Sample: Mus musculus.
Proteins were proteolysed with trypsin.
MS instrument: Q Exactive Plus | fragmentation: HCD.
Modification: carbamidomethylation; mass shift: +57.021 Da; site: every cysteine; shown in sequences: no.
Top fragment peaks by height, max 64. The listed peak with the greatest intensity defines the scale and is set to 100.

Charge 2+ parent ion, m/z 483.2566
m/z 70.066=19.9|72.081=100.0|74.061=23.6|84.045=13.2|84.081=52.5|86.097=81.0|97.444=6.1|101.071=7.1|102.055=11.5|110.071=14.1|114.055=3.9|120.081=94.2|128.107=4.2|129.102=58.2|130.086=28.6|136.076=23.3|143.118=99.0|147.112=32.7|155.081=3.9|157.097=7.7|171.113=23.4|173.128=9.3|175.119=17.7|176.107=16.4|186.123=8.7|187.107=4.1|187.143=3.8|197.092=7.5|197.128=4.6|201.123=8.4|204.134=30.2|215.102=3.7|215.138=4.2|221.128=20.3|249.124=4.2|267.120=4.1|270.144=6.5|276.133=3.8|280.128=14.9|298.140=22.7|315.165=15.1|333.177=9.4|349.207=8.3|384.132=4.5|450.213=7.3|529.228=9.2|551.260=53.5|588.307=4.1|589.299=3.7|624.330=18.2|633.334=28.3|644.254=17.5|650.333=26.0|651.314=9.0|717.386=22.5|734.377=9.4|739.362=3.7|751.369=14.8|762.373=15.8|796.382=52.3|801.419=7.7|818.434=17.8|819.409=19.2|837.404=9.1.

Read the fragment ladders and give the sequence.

The precursor at m/z 483.2566, charge 2+, has a neutral mass of 964.499 Da.

Starting from water plus a proton (19.018), the y series reads from the C-terminus:
y1 147.112: +128.094 = K
y2 204.134: +57.022 = G
y3 333.177: +129.043 = E
y(n) 717.386: +384.209 = residues not identified by this step
y(n) 818.434: +101.048 = T
Final y -> MH+: 147.07 = F

Stepping through the b ions from the N-terminus, beginning from a proton (1.007):
b2 249.124: +248.117 = a gap (could be F + T, in either order)
b(n) 633.334: +384.210 = residues not identified by this step
b(n) 762.373: +129.039 = E
b(n) 819.409: +57.036 = G
Final b -> MH+ less water: 128.09 = K

So far the sequence reads FT[384.210 Da]EGK, with masses in place of the unread parts.

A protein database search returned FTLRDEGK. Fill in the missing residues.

LRD weighs 384.212, for the gap of 384.210.
Its calculated mass is 964.498 Da, and the precursor gives 964.499.

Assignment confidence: very high, 99%
Assignments:
| m/z | ion |
|---|---|
| 147.112 | y1 |
| 204.134 | y2 |
| 333.177 | y3 |
| 717.386 | y6 |
| 818.434 | y7 |
| 249.124 | b2 |
| 633.334 | b5 |
| 762.373 | b6 |
| 819.409 | b7 |
| 129.102 | y1-H2O |
| 130.086 | y1-NH3 |
| 186.123 | y2-H2O |
| 187.107 | y2-NH3 |
| 315.165 | y3-H2O |
| 801.419 | y7-NH3 |
| 221.128 | a2 |
| 734.377 | a6 |
| 74.061 | T immonium |
| 84.045 | E-H2O immonium |
| 84.081 | K-NH3 immonium |
| 86.097 | L/I immonium |
| 102.055 | E immonium |
| 120.081 | F immonium |